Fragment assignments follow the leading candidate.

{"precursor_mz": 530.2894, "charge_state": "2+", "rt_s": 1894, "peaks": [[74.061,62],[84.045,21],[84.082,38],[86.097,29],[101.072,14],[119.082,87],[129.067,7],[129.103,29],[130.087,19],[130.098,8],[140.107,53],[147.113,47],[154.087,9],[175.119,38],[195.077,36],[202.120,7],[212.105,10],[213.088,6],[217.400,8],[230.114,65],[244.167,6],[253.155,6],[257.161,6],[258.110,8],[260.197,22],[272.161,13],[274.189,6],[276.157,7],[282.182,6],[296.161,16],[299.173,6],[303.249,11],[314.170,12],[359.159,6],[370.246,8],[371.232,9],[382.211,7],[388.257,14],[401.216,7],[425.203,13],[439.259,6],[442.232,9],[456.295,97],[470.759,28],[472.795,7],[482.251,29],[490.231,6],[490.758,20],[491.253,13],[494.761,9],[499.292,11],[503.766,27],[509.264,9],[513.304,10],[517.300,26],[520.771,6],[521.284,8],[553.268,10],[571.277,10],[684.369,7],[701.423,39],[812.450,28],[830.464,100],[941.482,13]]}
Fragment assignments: 147.11 (y1) | 260.20 (y2) | 388.26 (y3) | 517.30 (y4) | 701.42 (y5) | 830.46 (y6) | 230.11 (b2) | 359.16 (b3) | 129.10 (y1-H2O) | 130.09 (y1-NH3) | 370.25 (y3-H2O) | 371.23 (y3-NH3) | 499.29 (y4-H2O) | 812.45 (y6-H2O) | 470.76 (y7-H2O(2+)) | 212.11 (b2-H2O) | 213.09 (b2-NH3) | 74.06 (a1) | 202.12 (a2) | 521.28 (precursor-H2O(2+)) | 258.11 (internal QE) | 296.16 (internal EK[Propionyl]-H2O) | 314.17 (internal EK[Propionyl]) | 442.23 (internal QEK[Propionyl]) | 571.28 (internal QEK[Propionyl]E) | 84.05 (Imm-E-H2O) | 84.08 (Imm-K-NH3) | 86.10 (Imm-L/I) | 101.07 (Imm-Q)
ID: TQEK[Propionyl]EQIK
Confidence: high
Mods: propionylation on K4
Theoretical neutral mass: 1058.5608 Da
Precursor mass error: +3.3 ppm
Backbone bonds with an ion: 6 of 7
Observed mass: 1058.564 Da

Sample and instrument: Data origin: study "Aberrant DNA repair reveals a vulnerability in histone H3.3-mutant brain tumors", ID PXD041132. Sample source (organism): Homo sapiens. Recorded for this sample: strain: U2OS; material: cells (histone gel bands from total extract). The protein sample was treated with trypsin for digestion. Fragmentation by HCD; spectra measured on Q Exactive HF.